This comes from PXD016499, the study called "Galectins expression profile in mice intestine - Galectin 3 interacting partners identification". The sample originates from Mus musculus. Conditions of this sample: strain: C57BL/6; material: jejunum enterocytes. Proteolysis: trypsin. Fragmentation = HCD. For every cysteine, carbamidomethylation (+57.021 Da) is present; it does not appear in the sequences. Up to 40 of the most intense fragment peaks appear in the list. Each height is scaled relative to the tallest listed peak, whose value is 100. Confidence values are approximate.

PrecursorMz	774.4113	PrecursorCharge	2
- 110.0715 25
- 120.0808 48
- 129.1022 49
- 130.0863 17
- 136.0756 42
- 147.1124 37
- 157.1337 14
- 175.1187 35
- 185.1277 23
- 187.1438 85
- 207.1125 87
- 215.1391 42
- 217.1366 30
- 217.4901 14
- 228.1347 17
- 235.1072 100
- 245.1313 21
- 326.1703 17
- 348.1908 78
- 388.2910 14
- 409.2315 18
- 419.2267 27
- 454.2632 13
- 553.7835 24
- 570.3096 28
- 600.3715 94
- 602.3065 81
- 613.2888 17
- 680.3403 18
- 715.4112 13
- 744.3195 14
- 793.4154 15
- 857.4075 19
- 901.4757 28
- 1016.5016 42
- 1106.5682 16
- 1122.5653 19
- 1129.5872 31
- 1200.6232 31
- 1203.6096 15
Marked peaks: 147.1124 is y1, 388.2910 is y3, 600.3715 is y5, 901.4757 is y7, 1016.5016 is y8, 1129.5872 is y9, 1200.6232 is y10, 235.1072 is b2, 348.1908 is b3, 419.2267 is b4, 129.1022 is y1-H2O, 130.0863 is y1-NH3, 207.1125 is a2, 157.1337 is int LA-CO, 185.1277 is int LA, 326.1703 is int PDL, 454.2632 is int PDLK, 120.0808 is Imm-F
Call: SFLALDWDPDLKK
Estimated confidence: 0.99
Chemical formula: C73H110N16O21; Precursor error: +3.2 ppm; Matched intensity: 55%; Bond coverage: 8 of 12; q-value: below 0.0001; From protein: Ubiquitin carboxyl-terminal hydrolase 15 (Usp15, Q8R5H1); Protein's organism: Mus musculus; Order not fixed by the main ion series: S1-F2, W7-D8, P9-D10, L11-K12